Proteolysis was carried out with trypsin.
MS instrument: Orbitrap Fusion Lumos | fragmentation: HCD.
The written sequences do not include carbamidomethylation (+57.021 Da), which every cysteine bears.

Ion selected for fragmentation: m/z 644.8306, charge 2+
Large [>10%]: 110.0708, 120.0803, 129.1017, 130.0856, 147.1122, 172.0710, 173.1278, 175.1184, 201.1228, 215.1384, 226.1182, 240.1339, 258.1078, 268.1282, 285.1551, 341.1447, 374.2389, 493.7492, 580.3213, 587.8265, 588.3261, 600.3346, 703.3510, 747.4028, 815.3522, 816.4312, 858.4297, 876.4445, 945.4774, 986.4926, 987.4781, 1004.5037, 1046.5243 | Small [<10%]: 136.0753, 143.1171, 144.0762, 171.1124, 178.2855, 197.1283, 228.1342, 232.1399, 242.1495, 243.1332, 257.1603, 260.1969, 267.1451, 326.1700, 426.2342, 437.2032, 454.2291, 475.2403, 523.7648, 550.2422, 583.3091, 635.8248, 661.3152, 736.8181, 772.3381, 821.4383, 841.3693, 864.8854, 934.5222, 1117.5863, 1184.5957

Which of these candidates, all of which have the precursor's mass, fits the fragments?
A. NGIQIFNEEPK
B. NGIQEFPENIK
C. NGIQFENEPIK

The answer is NGIQEFPENIK, option B. How many b and y ions match? 6 for A, 10 for B and 8 for C.

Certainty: 99%
Assignments: Imm-F = 120.0803, y1-H2O = 129.1017, y1-NH3 = 130.0856, GI-CO internal = 143.1171, a2 = 144.0762, y1 = 147.1122, GI internal = 171.1124, b2 = 172.0710, NI internal = 228.1342, IQ internal = 242.1495, a3 = 257.1603, QE internal = 258.1078, y2 = 260.1969, b3-H2O = 267.1451, b3-NH3 = 268.1282, b3 = 285.1551, PEN internal = 341.1447, y3 = 374.2389, PENI internal = 454.2291, y8-H2O++ = 493.7492, y5-NH3 = 583.3091, y5 = 600.3346, precursor-H2O++ = 635.8248, y6 = 747.4028, y7-H2O = 858.4297, y7 = 876.4445, y8-H2O = 986.4926, y8-NH3 = 987.4781, y8 = 1004.5037, y9 = 1117.5863